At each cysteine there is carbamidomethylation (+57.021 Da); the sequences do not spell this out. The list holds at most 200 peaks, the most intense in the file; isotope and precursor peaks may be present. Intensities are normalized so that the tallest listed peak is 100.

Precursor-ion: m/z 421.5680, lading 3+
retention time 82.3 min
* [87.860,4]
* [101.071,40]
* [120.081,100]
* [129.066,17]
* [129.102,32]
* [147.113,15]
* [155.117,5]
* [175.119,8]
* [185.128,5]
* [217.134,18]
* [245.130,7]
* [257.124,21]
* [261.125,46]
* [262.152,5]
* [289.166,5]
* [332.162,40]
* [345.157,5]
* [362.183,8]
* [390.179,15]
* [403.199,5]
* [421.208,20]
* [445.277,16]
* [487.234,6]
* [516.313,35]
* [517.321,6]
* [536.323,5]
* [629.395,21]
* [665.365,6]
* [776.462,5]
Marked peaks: 120.081 = immonium F, 101.071 = a2, 516.313 = y5, 129.102 = y1-18, 629.395 = y6, 257.124 = int. AAN, 217.134 = int. FP-28, 129.066 = b2, 445.277 = y4, 390.179 = b5, 147.113 = y1, 362.183 = a5, 245.130 = int. FP, 487.234 = b6, 517.321 = y5 M+1, 776.462 = y7, 185.128 = int. LA
Suggested sequence: GAGGFPFLAANLK
Match probability: 0.99
Monoisotopic mass: 1261.6819 Da; Mass error: +0.2 ppm; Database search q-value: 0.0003; Protein: 5'-nucleotidase family protein (MXAN_2470, Q1D9I3); Taxon: Myxococcus xanthus; Neutral mass: 1261.682 Da

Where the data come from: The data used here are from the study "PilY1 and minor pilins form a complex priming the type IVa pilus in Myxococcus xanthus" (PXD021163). Organism(s): Myxococcus xanthus DK 1622. Sample conditions: strain: DK1622 derivative. The peptides come from proteins digested with trypsin. Source instrument: Q Exactive.